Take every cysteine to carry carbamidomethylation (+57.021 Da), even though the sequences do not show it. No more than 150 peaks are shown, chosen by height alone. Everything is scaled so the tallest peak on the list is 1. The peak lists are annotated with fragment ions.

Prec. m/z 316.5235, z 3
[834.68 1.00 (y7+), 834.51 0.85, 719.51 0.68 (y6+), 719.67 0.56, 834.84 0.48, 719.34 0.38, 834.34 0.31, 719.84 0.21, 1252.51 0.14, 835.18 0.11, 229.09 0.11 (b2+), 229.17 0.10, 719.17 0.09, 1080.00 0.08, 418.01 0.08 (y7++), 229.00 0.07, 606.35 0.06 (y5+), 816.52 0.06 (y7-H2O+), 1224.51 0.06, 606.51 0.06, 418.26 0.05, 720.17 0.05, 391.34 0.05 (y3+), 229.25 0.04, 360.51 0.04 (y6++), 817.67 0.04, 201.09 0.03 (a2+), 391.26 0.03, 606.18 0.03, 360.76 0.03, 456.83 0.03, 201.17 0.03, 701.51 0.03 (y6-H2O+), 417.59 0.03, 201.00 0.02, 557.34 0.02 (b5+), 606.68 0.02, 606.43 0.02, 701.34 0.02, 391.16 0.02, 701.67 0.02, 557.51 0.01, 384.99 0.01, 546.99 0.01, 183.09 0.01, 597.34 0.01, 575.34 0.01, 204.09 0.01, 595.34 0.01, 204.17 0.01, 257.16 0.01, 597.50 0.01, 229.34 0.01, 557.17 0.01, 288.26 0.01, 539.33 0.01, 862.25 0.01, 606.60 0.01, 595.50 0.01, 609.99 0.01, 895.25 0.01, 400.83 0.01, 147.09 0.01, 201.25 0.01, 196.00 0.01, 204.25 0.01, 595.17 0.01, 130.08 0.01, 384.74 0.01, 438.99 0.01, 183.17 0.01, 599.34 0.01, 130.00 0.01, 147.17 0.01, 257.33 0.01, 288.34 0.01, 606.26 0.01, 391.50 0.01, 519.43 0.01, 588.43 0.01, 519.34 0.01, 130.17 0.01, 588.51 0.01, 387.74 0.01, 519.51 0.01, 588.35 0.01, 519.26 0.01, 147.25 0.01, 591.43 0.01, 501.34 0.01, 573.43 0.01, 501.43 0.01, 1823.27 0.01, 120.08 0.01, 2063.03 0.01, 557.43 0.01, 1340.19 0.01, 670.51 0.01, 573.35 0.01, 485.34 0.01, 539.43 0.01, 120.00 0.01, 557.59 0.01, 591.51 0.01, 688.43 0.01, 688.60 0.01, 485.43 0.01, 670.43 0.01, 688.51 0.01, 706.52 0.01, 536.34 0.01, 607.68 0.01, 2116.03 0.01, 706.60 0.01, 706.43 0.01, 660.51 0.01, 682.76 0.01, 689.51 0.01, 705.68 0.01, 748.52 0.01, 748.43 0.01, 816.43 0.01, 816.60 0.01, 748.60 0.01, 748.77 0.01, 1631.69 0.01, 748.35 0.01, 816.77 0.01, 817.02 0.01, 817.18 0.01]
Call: IDLSKPFK [highly likely, 95%]
PTMs: none
Matched intensity: 33%
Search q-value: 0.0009
From protein: Lysine--tRNA ligase (lysS, Q6MUG2)
Residues: 313-320

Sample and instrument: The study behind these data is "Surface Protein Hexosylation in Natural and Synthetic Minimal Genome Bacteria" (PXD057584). The study covers Mycoplasmoides genitalium G37 and Mycoplasma mycoides subsp. capri str. GM12. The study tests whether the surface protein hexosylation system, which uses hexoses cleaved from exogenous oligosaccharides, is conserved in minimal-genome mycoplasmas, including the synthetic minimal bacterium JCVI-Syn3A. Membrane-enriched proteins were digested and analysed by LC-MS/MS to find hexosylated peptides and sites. Conditions of this sample: strain: JCVI-Syn3A; material: membrane-enriched cell fraction; genotype: synthetic minimal genome; medium: SP4 medium with 3 mg/mL maltose; time: stationary phase; extract: trypsin/Lys-C digest, C18 cleanup. Proteolytic enzyme: trypsin. The measurements were made on LTQ Orbitrap Velos Pro. Low-resolution MS/MS; allow 0.5 m/z on fragment masses.